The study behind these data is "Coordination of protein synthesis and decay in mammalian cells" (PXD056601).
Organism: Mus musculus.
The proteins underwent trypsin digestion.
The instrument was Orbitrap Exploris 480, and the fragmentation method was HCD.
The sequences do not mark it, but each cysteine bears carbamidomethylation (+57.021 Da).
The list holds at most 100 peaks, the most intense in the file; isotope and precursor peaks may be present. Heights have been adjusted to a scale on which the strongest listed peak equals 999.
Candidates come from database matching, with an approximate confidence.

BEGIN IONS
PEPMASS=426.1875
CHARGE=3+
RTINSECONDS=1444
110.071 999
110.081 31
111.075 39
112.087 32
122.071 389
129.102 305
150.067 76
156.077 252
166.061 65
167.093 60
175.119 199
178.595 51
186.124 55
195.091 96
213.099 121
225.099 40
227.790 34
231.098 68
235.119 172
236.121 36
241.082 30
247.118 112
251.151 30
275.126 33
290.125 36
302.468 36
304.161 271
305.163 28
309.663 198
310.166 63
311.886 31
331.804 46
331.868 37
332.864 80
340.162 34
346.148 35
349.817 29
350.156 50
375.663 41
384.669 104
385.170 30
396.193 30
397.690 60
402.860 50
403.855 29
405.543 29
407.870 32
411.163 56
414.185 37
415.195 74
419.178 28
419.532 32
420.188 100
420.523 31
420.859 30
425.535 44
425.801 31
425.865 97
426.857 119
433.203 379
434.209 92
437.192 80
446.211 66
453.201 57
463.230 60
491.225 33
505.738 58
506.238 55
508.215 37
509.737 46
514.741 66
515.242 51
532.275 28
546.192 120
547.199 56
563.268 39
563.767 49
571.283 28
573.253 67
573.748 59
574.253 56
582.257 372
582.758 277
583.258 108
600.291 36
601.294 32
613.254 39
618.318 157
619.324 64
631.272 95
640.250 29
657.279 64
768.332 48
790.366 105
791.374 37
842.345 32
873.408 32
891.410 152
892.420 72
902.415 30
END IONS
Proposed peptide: EELHHGHSHGH
Confidence: very strong
Chemical formula: C53H73N21O17 | Monoisotopic mass: 1275.5493 Da | Backbone bonds with an ion: 8 of 10 | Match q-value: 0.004 | Source protein: Zinc transporter SLC39A7 (Slc39a7, Q31125) | Organism: Mus musculus | Order not fixed by the main ion series: G6-H7
Interpreted peaks: Imm-H at 110.071; Imm-H M+1 at 111.075; y1 at 156.077; y2 at 213.099; a2 at 231.098; b2-H2O at 241.082; y8+++ at 302.468; y9+++ at 340.162; y3 at 350.156; y7-H2O++ at 375.663; y7++ at 384.669; y7++ M+1 at 385.170; y4-H2O at 419.178; precursor-H2O+++ at 420.188; precursor-H2O+++ M+1 at 420.523; precursor-H2O+++ M+2 at 420.859; y4 at 437.192; y8++ at 453.201; b4-H2O at 491.225; y9++ at 509.737; y6-H2O at 613.254; y6 at 631.272; y7 at 768.332